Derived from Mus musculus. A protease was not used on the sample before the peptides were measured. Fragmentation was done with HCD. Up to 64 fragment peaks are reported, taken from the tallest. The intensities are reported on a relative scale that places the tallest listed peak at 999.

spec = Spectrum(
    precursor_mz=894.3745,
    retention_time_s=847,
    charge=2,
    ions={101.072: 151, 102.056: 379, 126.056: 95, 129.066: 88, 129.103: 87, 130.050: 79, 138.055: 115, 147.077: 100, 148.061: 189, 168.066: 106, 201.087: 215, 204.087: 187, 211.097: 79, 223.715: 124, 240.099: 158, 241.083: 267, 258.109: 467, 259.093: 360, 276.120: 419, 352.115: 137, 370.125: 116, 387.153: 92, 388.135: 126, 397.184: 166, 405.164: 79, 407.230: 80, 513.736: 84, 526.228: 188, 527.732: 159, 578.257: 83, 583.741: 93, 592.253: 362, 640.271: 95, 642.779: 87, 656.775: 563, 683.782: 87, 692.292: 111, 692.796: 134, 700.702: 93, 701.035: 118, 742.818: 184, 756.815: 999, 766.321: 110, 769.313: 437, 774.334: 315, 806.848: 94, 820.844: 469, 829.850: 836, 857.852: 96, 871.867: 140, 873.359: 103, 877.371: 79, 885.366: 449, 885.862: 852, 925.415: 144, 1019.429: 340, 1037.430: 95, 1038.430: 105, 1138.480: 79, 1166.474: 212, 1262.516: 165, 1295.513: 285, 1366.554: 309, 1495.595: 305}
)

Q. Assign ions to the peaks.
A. y1 (148.061); y2 (276.120); y3 (405.164); y8 (1019.429); y10 (1262.516); y12²⁺ (774.334); b2 (241.083); b3 (397.184); b4 (526.228); b5 (640.271); b6 (769.313); b7 (925.415); b8²⁺ (527.732); b9²⁺ (592.253); b10²⁺ (656.775); b11²⁺ (692.292); b12²⁺ (756.815); b13²⁺ (820.844); y1-H2O (130.050); y2-H2O (258.109); y2-NH3 (259.093); y3-H2O (387.153); y3-NH3 (388.135); y13-H2O²⁺ (829.850); b8-NH3 (1037.430); b9-NH3 (1166.474); b9-NH3²⁺ (583.741); b10-NH3 (1295.513); b11-NH3 (1366.554); b11-NH3²⁺ (683.782); b12-NH3 (1495.595); precursor-H2O²⁺ (885.366); precursor-NH3²⁺ (885.862); EA internal (201.087); Imm-Q (101.072); Imm-E (102.056); b11²⁺ iso1 (692.796); b8-NH3 iso1 (1038.430)

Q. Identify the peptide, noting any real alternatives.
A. [-17.0265]-QERENEREEEAEQE (confidence 0.99)

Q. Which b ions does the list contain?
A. b2, b3, b4, b5, b6, b7, b8, b9, b10, b11, b12 and b13.